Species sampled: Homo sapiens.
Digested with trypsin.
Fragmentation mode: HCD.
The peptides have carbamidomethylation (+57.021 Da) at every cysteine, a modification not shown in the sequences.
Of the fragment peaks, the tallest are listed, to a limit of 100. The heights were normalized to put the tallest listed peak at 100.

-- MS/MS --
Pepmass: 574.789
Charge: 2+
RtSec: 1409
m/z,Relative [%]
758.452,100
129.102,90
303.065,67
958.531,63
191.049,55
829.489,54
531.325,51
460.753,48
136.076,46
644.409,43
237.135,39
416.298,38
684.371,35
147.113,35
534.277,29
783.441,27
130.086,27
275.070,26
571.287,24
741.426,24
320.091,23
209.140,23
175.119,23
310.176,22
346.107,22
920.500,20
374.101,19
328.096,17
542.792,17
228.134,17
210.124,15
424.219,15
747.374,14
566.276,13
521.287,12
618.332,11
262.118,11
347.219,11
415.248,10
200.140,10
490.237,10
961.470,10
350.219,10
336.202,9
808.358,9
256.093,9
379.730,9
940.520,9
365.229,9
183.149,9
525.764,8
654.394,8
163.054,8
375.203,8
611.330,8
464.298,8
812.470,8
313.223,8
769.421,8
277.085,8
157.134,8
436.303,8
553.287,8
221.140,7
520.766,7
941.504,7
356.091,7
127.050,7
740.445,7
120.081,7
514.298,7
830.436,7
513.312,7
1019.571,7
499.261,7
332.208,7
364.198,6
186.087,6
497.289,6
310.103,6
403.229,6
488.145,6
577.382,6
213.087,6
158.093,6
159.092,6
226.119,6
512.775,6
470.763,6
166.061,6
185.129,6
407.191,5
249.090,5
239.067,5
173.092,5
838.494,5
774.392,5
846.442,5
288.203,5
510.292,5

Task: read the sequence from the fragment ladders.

Precursor m/z = 574.789, charge = 2+, neutral mass = 1147.563 Da.

y series, read from the C-terminus, starting from water plus a proton (19.018):
y1 147.113: +128.095 = K
y3 416.298: +269.185 = tentatively L/I + R, order unknown
y4 531.325: +115.027 = D
y5 644.409: +113.084 = L/I
y6 758.452: +114.043 = N
y7 829.489: +71.037 = A
y8 958.531: +129.042 = E
From the last y ion to the whole peptide (MH+): 190.04 = M(+15.99) with the terminal +43.01

b series, read from the N-terminus, starting from a proton (1.007):
b1 191.049: +190.042 = M(+15.99) with the terminal +43.01
b2 320.091: +129.042 = E

Combined: (+43.01)-M(+15.99)EANLD[gap 269.185]K. These steps give only the mass of each gap. Each L may be isoleucine.

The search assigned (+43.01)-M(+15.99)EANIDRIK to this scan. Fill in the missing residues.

RI accounts for the 269.185 gap (calc. 269.185).
The whole peptide comes to 1147.566 Da, against 1147.563 measured.

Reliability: 99%
Fragment assignments:
* 758.452 = y6
* 129.102 = y1-H2O
* 958.531 = y8
* 191.049 = b1
* 829.489 = y7
* 531.325 = y4
* 644.409 = y5
* 416.298 = y3
* 147.113 = y1
* 130.086 = y1-NH3
* 741.426 = y6-NH3
* 320.091 = b2
* 542.792 = prec-CH4SO++
* 566.276 = prec-NH3++
* 415.248 = y7++
* 256.093 = b2-CH4SO
* 379.730 = y6++
* 940.520 = y8-H2O
* 163.054 = a1
* 812.470 = y7-NH3
* 941.504 = y8-NH3
* 740.445 = y6-H2O
* 514.298 = y4-NH3
* 513.312 = y4-H2O
* 499.261 = int. NIDR
* 488.145 = b4-NH3
* 470.763 = y8-H2O++